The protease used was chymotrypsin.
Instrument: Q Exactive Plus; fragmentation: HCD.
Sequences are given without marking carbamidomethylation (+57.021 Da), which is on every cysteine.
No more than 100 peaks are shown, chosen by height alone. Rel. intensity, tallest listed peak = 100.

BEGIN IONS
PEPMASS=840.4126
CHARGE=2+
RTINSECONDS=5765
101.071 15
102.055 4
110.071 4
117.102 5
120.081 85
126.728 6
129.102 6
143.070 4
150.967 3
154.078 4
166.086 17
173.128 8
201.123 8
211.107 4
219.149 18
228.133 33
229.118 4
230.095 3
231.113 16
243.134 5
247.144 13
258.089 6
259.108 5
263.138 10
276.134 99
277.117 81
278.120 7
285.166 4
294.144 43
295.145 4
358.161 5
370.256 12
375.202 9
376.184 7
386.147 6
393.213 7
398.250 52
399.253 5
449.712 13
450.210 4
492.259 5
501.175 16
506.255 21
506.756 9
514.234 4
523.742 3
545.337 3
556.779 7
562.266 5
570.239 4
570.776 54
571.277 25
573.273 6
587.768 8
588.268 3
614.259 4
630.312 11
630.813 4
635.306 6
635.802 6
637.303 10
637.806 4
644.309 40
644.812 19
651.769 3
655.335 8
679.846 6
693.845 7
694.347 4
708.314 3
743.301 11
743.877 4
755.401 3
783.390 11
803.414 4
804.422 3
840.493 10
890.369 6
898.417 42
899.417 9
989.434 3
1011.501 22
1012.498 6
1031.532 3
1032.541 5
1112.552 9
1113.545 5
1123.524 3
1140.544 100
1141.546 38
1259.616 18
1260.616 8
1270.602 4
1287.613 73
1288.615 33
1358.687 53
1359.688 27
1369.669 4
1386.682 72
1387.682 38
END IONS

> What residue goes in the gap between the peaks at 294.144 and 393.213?
The step is 99.069; valine (V) has residue mass 99.068 and matches it.

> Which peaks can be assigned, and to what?
166.086 [y1], 294.144 [y2], 393.213 [y3], 285.166 [b3], 398.250 [b4], 655.335 [b6], 783.390 [b7], 898.417 [b8], 449.712 [b8++], 1011.501 [b9], 506.255 [b9++], 1140.544 [b10], 570.776 [b10++], 1287.613 [b11], 644.309 [b11++], 1386.682 [b12], 693.845 [b12++], 276.134 [y2-H2O], 277.117 [y2-NH3], 375.202 [y3-H2O], 376.184 [y3-NH3], 1123.524 [b10-NH3], 562.266 [b10-NH3++], 635.306 [b11-H2O++], 370.256 [a4], 755.401 [a7], 1112.552 [a10], 1259.616 [a11], 1358.687 [a12], 201.123 [DL-CO internal], 219.149 [FV-CO internal], 228.133 [VQ internal], 229.118 [DL internal], 230.095 [PC-CO internal], 243.134 [LE internal], 247.144 [FV internal], 258.089 [PC internal], 358.161 [DLE internal], 386.147 [PCQ internal], 501.175 [PCQD internal], 614.259 [PCQDL internal], 743.301 [PCQDLE internal], 101.071 [immonium Q], 102.055 [immonium E], 120.081 [immonium F], 278.120 [y2-NH3 iso1], 295.145 [y2 iso1], 399.253 [b4 iso1], 450.210 [b8++ iso1], 506.756 [b9++ iso1], 571.277 [b10++ iso1], 635.802 [b11-H2O++ iso1], 644.812 [b11++ iso1], 694.347 [b12++ iso1], 899.417 [b8 iso1], 1012.498 [b9 iso1], 1141.546 [b10 iso1], 1260.616 [a11 iso1], 1288.615 [b11 iso1], 1359.688 [a12 iso1], 1387.682 [b12 iso1]

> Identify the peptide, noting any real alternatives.
1. RAGLPCQDLEFVQF: 0.99

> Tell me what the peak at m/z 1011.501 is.
Ion b9 is the peak at m/z 1011.501: the first 9 residues (RAGLPCQDL), charge 1+.

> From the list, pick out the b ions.
b3, b4, b6, b7, b8, b9, b10, b11 and b12.

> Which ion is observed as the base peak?
The ion observed at m/z 1140.544 is b10. It represents the first 10 residues (RAGLPCQDLE), charge 1+.